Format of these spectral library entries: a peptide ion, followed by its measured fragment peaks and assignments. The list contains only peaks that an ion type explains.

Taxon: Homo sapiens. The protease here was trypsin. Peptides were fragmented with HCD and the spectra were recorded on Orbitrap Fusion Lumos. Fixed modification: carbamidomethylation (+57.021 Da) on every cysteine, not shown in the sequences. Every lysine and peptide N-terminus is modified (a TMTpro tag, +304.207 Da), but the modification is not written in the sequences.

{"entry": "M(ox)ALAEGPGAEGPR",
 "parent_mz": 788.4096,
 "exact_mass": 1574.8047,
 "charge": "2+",
 "data": [[255.145,18,"y2-17"],[305.214,21,"cleaved tag"],[312.167,26,"y3-17"],[329.193,103,"y3"],[452.250,22,"b1"],[459.289,21,"b2-64"],[523.287,16,"b2"],[572.373,28,"b3-64"],[636.371,21,"b3"],[643.410,22,"b4-64"],[683.347,16,"y7"],[707.408,17,"b4"],[740.368,117,"y8"],[756.411,1000,"p-64^2+"],[772.453,43,"b5-64"],[836.451,25,"b5"],[869.410,27,"y9"],[893.473,14,"b6"],[940.447,51,"y10"],[1053.530,45,"y11"],[1124.568,76,"y12"],[1183.627,31,"b10-64"]]}
ID confidence: confident

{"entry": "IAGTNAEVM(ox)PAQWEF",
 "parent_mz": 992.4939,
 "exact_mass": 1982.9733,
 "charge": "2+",
 "data": [[141.102,84,"int(PA-28)"],[159.092,118,"imm W"],[166.086,68,"y1"],[169.097,129,"int(PA)"],[245.095,73,"int(M(ox)P)"],[277.118,113,"y2-18"],[287.150,91,"int(QW-28)"],[288.134,89,"int(WE-28)"],[297.156,920,"int(PAQ)"],[298.118,112,"int(WE-18)"],[305.214,81,"cleaved tag"],[315.145,76,"int(QW)"],[316.130,232,"int(WE)"],[390.304,89,"a1"],[418.299,389,"b1"],[426.178,66,"int(QWE-18)"],[444.190,154,"int(QWE)"],[481.208,54,"y3"],[483.235,150,"int(PAQW)"],[489.336,203,"b2"],[546.358,113,"b3"],[591.255,110,"y4-18"],[612.277,184,"int(PAQWE)"],[647.404,143,"b4"],[760.329,52,"y6-17"],[761.448,297,"b5"],[777.356,173,"y6"],[804.489,95,"a6"],[832.485,336,"b6"],[933.532,137,"a7"],[943.515,48,"b7-18"],[944.503,70,"b7-17"],[961.527,1000,"b7"],[1032.600,153,"a8"],[1042.583,73,"b8-18"],[1043.572,48,"b8-17"],[1060.595,909,"b8"],[1143.633,396,"b9-64"],[1207.630,735,"b9"],[1311.719,64,"b11-64"],[1375.719,95,"b11"]]}
ID confidence: confident